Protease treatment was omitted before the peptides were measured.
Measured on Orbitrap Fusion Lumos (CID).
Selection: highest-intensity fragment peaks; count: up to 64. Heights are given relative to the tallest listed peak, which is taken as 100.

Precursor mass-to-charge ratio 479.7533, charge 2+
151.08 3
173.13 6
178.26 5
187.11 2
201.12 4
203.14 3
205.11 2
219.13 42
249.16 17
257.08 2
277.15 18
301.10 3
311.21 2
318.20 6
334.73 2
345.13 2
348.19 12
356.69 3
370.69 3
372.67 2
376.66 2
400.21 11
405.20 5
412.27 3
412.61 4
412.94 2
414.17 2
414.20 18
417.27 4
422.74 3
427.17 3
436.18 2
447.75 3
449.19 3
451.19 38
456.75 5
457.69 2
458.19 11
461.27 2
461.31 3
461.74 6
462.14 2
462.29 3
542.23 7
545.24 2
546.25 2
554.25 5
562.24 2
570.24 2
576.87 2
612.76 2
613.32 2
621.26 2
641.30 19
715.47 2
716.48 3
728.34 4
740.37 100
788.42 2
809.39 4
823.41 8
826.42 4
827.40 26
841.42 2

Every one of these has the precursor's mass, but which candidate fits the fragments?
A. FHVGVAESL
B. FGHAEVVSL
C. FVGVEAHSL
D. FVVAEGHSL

FGHAEVVSL, option B. Number of matched b and y ions: 5 for A, 9 for B, 5 for C and 5 for D.

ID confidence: 0.95
Peak annotations:
187.11	internal VS
201.12	y_2-H2O
219.13	y_2
318.20	y_3
370.69	b_7++
405.20	b_8-H2O++
414.20	b_8++
417.27	y_4
542.23	b_5
641.30	b_6
740.37	b_7
809.39	b_8-H2O
827.40	b_8